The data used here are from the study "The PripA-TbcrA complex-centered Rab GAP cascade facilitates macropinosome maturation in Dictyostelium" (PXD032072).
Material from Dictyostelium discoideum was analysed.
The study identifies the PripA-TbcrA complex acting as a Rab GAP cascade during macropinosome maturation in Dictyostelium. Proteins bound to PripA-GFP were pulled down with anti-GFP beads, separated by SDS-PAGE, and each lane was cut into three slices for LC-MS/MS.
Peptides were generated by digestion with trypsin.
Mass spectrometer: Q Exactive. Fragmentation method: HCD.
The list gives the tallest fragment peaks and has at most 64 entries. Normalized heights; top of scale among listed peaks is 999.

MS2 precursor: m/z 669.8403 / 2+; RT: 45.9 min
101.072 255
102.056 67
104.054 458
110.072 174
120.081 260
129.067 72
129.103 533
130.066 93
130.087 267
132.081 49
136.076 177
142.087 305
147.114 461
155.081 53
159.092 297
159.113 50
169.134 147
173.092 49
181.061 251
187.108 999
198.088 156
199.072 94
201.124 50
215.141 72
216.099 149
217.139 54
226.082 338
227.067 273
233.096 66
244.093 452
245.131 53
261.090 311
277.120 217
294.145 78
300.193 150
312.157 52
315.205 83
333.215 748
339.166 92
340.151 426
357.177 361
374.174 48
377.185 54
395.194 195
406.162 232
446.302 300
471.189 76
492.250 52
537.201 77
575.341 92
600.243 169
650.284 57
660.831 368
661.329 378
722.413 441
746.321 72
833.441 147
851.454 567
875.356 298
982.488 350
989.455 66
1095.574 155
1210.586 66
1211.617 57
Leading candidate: QDLMEFEIK[Carboxymethyl]K [moderate, 75%] or anything else [very low, 25%]
Fragment annotation: y1 (147.114) | y2 (333.215) | y3 (446.302) | y4 (575.341) | y5 (722.413) | y6 (851.454) | y7 (982.488) | y8 (1095.574) | y9 (1210.586) | b2 (244.093) | b3 (357.177) | y1-18 (129.103) | y1-17 (130.087) | y2-18 (315.205) | y6-18 (833.441) | b2-18 (226.082) | b2-17 (227.067) | b3-18 (339.166) | b3-17 (340.151) | b4-17 (471.189) | b5-17 (600.243) | b6-18 (746.321) | b7-18 (875.356) | a1 (101.072) | a2 (216.099) | parent-18^2 (660.831) | parent-17^2 (661.329) | int(LM-28) (217.139) | int(ME-28) (233.096) | int(LM) (245.131) | int(ME) (261.090) | int(EF) (277.120) | int(IK[Carboxymethyl]) (300.193) | int(LME) (374.174) | int(EFE) (406.162) | int(MEFE) (537.201) | imm(E) (102.056) | imm(M) (104.054) | imm(F) (120.081)